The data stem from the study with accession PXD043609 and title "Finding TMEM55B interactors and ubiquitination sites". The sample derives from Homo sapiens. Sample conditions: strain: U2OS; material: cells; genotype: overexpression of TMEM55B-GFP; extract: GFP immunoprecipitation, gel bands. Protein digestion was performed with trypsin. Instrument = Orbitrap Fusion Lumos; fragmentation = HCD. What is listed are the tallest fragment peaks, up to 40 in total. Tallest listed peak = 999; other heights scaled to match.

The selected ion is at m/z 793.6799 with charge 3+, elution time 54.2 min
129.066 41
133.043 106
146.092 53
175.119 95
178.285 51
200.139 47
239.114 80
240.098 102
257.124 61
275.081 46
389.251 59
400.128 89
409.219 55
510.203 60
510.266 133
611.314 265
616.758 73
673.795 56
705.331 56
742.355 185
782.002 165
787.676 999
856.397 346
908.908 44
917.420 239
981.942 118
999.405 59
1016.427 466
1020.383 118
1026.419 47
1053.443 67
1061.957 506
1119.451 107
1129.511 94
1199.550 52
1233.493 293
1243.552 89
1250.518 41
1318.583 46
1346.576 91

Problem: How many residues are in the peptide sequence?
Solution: 19 residues long.

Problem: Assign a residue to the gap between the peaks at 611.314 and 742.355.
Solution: Gap: 131.041 | Match: methionine (M) | Residue mass: 131.040

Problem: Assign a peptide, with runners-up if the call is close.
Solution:
- QQC(cam)EGYRDVNIC(cam)NMTTSFR (near certain)

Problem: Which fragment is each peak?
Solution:
  133.043 C(cam) immonium
  175.119 y1
  239.114 b2-18
  240.098 b2-17
  257.124 b2
  275.081 internal C(cam)N
  400.128 b3-17
  409.219 y3
  510.203 b8-18^2
  510.266 y4
  611.314 y5
  616.758 b10-18^2
  673.795 b11-17^2
  742.355 y6
  787.676 precursor-18^3
  856.397 y7
  908.908 y15-17^2
  917.420 y15^2
  981.942 y16^2
  999.405 y8-17
  1016.427 y8
  1020.383 b8-17
  1053.443 y17-17^2
  1061.957 y17^2
  1119.451 b9-17
  1129.511 y9
  1233.493 b10-17
  1243.552 y10
  1250.518 b10
  1346.576 b11-17

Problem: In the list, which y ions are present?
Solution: y1, y3, y4, y5, y6, y7, y8, y9, y10, y15, y16 and y17.

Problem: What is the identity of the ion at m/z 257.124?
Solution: m/z 257.124: b2, the first 2 residues (QQ), charge 1+.

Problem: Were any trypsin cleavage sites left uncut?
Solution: 1 found, after R7.

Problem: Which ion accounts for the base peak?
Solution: m/z: 787.676 | Ion: precursor-18^3 | Description: the whole peptide after loss of water